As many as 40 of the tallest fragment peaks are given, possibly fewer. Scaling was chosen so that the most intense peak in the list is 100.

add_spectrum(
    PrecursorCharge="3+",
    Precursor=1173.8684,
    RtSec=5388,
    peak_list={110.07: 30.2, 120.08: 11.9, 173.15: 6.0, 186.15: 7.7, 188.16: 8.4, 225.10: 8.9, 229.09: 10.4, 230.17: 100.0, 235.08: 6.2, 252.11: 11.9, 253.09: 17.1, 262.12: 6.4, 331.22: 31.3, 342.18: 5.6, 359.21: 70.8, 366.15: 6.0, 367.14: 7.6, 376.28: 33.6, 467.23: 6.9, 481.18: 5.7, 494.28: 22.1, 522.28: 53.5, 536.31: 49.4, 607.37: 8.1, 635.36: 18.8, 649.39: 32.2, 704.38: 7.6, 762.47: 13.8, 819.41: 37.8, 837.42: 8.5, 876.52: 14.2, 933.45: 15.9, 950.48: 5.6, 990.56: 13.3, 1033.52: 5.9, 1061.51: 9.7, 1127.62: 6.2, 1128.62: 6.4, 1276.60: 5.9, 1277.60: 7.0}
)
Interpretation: [+229.1629]-EYIS[+79.9663]DNQTNFNNDQEGVDHNNLLC[+57.0215]K[+229.1629] - 85%; alternatively [+229.1629]-EYISDNQT[+79.9663]NFNNDQEGVDHNNLLC[+57.0215]K[+229.1629] - 15%
Localization is not certain.
Mods: a TMT 6/10/11-plex tag on the N-terminus, phosphorylation on S4, carbamidomethylation on C24 and a TMT 6/10/11-plex tag on K25 | Calculated mass: 3518.5815 Da | Intensity explained: 92% | Protein's organism: Plasmodium falciparum | Observed mass: 3518.583 Da
Ion assignments, assuming the first: 376.28 (y(1)), 536.31 (y(2)), 649.39 (y(3)), 762.47 (y(4)), 876.52 (y(5)), 990.56 (y(6)), 1127.62 (y(7)), 359.21 (b(1)), 522.28 (b(2)), 635.36 (b(3)), 704.38 (b(4)-H3PO4), 819.41 (b(5)-H3PO4), 933.45 (b(6)-H3PO4), 1061.51 (b(7)-H3PO4), 1276.60 (b(9)-H3PO4), 331.22 (a(1)), 494.28 (a(2)), 607.37 (a(3)), 225.10 (internal-DH-CO), 229.09 (internal-NN), 252.11 (internal-HN), 253.09 (internal-DH), 262.12 (internal-NF), 342.18 (internal-NNL), 366.15 (internal-HNN), 367.14 (internal-DHN), 481.18 (internal-DHNN), 110.07 (Imm-H), 120.08 (Imm-F), 230.17 (whole tag), 1128.62 (y(7) iso1), 1277.60 (b(9)-H3PO4 iso1)

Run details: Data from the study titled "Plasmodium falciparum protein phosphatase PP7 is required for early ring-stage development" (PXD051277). The sample material stems from Plasmodium falciparum 3D7. Sample conditions: strain: 3D7 DiCre PP7-HA:loxP; material: schizonts (saponin-lysed parasite pellet); medium: RPMI 1640 with Albumax II in human erythrocytes; extract: SMOAC phosphopeptide enrichment, basic reversed-phase fractionation; tmt channels: vehicle (DMSO) vs rapamycin-induced PP7 disruption, 5 each; fraction: fraction 4. Digestion enzyme: trypsin. The measurements used Orbitrap Eclipse as the mass spectrometer and HCD for fragmentation.